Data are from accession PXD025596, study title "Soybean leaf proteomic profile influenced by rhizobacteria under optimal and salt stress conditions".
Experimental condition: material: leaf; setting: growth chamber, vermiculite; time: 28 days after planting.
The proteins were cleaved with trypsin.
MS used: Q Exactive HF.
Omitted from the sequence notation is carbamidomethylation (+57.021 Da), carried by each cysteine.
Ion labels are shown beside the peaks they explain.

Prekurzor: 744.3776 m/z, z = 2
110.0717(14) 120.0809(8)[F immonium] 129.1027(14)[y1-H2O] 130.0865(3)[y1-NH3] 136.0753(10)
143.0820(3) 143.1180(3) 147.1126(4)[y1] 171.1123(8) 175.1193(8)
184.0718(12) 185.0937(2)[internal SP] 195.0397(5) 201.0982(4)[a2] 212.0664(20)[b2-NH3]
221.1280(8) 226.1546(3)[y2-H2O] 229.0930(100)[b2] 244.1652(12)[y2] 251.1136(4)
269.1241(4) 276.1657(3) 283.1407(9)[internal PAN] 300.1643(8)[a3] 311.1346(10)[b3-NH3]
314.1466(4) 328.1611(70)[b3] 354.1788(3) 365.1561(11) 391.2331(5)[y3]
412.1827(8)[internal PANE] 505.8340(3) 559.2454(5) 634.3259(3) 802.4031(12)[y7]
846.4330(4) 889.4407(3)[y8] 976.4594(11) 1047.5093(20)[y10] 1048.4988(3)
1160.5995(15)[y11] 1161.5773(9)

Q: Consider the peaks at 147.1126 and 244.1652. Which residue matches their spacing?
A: The residue matching the gap of 97.0526 is proline (P), residue mass 97.0528.

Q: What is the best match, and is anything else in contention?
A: {"NNVIASSPANEFPK": "very strong, 99%"}

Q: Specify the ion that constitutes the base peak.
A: m/z 229.0930 = b2; the first 2 residues (NN), charge 1+.